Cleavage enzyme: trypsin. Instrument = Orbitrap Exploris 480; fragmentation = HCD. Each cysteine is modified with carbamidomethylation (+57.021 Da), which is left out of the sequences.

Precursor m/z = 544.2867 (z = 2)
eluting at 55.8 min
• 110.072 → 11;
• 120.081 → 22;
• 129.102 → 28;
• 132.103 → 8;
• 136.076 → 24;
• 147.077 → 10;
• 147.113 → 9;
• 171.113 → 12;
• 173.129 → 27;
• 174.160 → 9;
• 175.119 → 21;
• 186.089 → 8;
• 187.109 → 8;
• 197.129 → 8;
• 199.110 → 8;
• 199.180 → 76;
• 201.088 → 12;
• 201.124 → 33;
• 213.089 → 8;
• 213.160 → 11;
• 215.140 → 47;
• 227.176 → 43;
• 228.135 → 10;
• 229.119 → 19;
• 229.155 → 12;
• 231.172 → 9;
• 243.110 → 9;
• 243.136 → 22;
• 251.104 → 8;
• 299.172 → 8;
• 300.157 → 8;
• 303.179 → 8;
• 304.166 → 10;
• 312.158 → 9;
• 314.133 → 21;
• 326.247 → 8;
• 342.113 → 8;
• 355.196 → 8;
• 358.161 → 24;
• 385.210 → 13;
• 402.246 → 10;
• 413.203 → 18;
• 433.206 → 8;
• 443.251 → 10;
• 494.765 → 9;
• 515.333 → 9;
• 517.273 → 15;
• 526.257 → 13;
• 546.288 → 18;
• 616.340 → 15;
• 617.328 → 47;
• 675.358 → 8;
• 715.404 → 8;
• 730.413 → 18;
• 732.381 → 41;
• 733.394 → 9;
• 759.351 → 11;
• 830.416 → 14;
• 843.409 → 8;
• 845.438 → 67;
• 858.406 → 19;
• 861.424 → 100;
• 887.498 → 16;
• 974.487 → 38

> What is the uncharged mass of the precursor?
Taking the proton mass 1.00728 off the m/z and then multiplying by 2 gives 1086.559 Da.

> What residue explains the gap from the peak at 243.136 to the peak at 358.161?
The residue mass of aspartate (D) is 115.027, which matches the gap of 115.025.

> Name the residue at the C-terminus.
R = arginine.

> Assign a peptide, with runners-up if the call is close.
LEDLAIEER
Chance of being right: 99%

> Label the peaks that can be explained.
175.119,y1
304.166,y2
433.206,y3
546.288,y4
617.328,y5
730.413,y6
845.438,y7
974.487,y8
243.136,b2
358.161,b3
300.157,y5-18^2
215.140,a2

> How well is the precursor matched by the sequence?
Using the theoretical m/z of 544.2851, one obtains an error of +2.9 ppm.

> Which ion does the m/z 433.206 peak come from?
The identity of the m/z 433.206 peak is y3: the last 3 residues (EER), charge 1+.

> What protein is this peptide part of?
pancreatic elastase (cela1.1, A3KPY8), residues 21 to 29; number of other genes with the same peptide: 2.

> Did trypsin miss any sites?
Count: 0.